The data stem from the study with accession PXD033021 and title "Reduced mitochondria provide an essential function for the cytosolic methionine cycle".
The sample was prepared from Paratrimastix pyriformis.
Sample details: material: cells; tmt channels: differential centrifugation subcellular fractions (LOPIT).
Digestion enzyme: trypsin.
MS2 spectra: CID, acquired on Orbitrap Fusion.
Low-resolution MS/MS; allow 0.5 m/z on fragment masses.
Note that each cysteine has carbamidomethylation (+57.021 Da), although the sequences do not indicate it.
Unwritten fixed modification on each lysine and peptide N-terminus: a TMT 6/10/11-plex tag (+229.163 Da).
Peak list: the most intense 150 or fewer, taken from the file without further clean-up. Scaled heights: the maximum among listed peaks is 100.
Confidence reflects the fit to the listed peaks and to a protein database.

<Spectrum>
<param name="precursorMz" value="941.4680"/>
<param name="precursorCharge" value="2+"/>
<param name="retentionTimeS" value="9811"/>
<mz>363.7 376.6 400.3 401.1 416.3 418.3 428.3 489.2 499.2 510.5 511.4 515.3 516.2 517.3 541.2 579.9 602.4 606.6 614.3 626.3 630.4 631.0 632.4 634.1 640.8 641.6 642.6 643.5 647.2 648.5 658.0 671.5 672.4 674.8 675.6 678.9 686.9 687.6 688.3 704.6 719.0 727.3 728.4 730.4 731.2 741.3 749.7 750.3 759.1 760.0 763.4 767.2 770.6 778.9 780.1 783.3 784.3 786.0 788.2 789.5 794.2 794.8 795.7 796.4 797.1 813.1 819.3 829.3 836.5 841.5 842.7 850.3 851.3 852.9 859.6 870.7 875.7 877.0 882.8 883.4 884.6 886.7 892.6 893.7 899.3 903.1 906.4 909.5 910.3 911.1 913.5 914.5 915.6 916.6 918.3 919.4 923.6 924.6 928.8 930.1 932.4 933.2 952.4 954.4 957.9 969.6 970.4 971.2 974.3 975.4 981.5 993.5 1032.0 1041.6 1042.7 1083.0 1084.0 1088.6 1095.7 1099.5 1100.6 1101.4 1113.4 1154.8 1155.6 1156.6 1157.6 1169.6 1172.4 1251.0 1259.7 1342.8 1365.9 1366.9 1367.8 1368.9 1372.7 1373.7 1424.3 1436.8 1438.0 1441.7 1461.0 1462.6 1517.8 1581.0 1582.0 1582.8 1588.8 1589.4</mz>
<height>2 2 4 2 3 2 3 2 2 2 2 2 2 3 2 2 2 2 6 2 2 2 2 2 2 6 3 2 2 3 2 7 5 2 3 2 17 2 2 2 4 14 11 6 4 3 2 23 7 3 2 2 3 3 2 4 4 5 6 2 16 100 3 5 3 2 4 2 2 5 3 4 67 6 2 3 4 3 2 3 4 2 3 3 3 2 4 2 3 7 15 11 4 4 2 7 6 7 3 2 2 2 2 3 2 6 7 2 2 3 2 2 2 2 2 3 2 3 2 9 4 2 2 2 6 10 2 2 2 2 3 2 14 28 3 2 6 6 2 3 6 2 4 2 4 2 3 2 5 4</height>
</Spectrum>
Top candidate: ADPTLWGECLSGALY (90%)
Modified residues: only the fixed ones | Theoretical neutral mass: 1880.9181 Da | Mass error: +1.8 ppm | Bonds covered: 8 of 14 | Protein: Arsenite methyltransferase (PAPYR_6075, A0ABQ8UL97) | Position in protein: 202-216 | Protein's organism: Paratrimastix pyriformis | Measured neutral mass: 1880.921 Da | Termini: one end was not made by the enzyme
What each peak is: 783.3 y7, 1155.6 y10, 416.3 b2, 614.3 b4, 727.3 b5, 913.5 b6, 970.4 b7, 1099.5 b8, 1259.7 b9, 1372.7 b10, 1441.7 b11-18, 914.5 b6 iso1, 971.2 b7 iso1, 1100.6 b8 iso1